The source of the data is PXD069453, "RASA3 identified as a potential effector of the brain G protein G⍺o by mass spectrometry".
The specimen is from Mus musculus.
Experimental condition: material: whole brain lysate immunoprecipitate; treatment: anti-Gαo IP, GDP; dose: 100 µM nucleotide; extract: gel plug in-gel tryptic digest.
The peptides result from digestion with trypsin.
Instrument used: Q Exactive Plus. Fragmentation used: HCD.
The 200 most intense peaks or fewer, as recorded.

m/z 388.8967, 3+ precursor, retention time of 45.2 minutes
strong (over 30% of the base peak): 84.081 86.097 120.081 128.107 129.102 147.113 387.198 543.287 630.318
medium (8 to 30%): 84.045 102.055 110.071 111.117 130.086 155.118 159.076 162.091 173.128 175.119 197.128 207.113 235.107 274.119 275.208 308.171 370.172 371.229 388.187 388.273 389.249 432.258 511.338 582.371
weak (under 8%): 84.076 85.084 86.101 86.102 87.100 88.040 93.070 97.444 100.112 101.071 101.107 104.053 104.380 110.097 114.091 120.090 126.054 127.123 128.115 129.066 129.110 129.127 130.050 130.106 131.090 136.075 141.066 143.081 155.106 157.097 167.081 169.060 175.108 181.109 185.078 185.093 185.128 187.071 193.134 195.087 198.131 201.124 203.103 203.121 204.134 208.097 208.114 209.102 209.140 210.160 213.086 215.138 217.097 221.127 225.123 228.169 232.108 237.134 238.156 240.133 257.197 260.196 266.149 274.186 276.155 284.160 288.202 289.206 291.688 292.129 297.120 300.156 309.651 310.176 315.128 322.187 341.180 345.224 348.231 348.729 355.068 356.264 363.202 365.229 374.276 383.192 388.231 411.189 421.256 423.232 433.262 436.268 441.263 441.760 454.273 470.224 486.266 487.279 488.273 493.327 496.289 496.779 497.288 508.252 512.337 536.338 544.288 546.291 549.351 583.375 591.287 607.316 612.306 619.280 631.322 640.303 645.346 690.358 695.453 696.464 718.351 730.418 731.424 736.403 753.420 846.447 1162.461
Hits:
1. (+42.01)-LQGEIAHVKK - 0.90
Mods: acetylation on the N-terminus; Chemical formula: C52H89N15O15; Theoretical neutral mass: 1163.6663 Da; Share of listed intensity explained: 46%; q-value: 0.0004; Protein's organism: Homo sapiens; Neutral mass: 1163.668 Da; Order not fixed by the main ion series: L1-Q2
Fragment ions:
- imm E-H2O, 84.05
- imm K-NH3, 84.08
- imm K-NH3 isotope, 85.08
- imm L/I, 86.10
- imm L/I isotope, 87.10
- imm Q, 101.07
- imm K, 101.11
- imm E, 102.06
- imm H, 110.07
- a(1), 128.11
- y(1)-H2O, 129.10
- y(1)-NH3, 130.09
- y(1)-NH3 isotope, 131.09
- y(1), 147.11
- y(2)-H2O, 257.20
- b(2)-H2O, 266.15
- y(2), 275.21
- b(2), 284.16
- y(5)++, 291.69
- int QGE-H2O, 297.12
- int GEI, 300.16
- int AHV, 308.17
- int QGE, 315.13
- int IAH, 322.19
- b(3), 341.18
- y(6)++, 348.23
- y(3)-H2O, 356.26
- int HVK, 365.23
- y(3), 374.28
- b(7)-H2O++, 387.20
- int IAHV, 421.26
- y(8)-H2O++, 432.26
- int AHVK, 436.27
- y(8)++, 441.26
- y(8)++ isotope, 441.76
- b(4), 470.22
- y(4)-H2O, 493.33
- y(9)-H2O++, 496.29
- y(9)-NH3++, 496.78
- y(4), 511.34
- y(4) isotope, 512.34
- y(5), 582.37
- y(5) isotope, 583.38
- y(6), 695.45